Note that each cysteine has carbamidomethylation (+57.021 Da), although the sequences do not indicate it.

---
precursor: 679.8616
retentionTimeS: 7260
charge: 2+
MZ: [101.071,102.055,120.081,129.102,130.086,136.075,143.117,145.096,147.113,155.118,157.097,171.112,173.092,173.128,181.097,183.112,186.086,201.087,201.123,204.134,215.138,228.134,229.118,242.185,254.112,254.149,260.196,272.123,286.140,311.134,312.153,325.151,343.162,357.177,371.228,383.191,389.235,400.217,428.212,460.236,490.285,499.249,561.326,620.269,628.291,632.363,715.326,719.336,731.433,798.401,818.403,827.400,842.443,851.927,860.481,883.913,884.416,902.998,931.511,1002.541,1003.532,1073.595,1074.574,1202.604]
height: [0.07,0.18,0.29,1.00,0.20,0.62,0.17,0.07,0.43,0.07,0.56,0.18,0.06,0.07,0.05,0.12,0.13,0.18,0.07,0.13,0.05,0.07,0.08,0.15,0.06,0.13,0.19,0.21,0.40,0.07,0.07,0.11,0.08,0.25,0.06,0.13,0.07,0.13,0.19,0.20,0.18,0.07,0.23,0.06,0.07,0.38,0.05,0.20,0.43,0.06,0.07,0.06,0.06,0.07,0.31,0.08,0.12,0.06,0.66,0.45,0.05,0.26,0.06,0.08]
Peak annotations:
y1 +K 147.113
y2 +I 260.196
y3 +E 389.235
y4 +T 490.285
y5 +A 561.326
y6 +A 632.363
y7 +V 731.433
y8 +E 860.481
y9 +A 931.511
y10 +A 1002.541
y11 +A 1073.595
y12 +E 1202.604
b2 +GV 157.097
b3 +E 286.140
b4 +A 357.177
b5 +A 428.212
b6 +A 499.249
b7 +E 628.291
b9 +VA 798.401
y1-NH3 130.086
y2-H2O 242.185
y3-H2O 371.228
a2 129.102
a5 400.217
internal VA-CO 143.117
internal AT-CO 145.096
internal VA 171.112
internal AT 173.092
internal EA 201.087
internal VE-CO 201.123
internal VE 229.118
internal EAA-H2O 254.112
internal EAA 272.123
internal EAAA 343.162
immonium E 102.055
Top hit: GVEAAAEVAATEIK
Match probability: 99%
Mods: none; Chemical formula: C58H99N15O22; Theoretical neutral mass: 1357.7089 Da; Precursor mass error: -0.2 ppm; Bonds covered: 12 of 13; From protein: Heterogeneous nuclear ribonucleoprotein M (HNRNPM, P52272); Location: 4-17; Organism: Homo sapiens; Order not fixed by the main ion series: G1-V2
Further peaks fit a co-eluting peptide: ANATVDGLEQGYVVCPSEK (3+, m/z 679.66): b2 186.086, y4 460.236, y5 620.269, y6 719.336, y7 818.403

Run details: Sample origin: Homo sapiens. Fragmentation = HCD.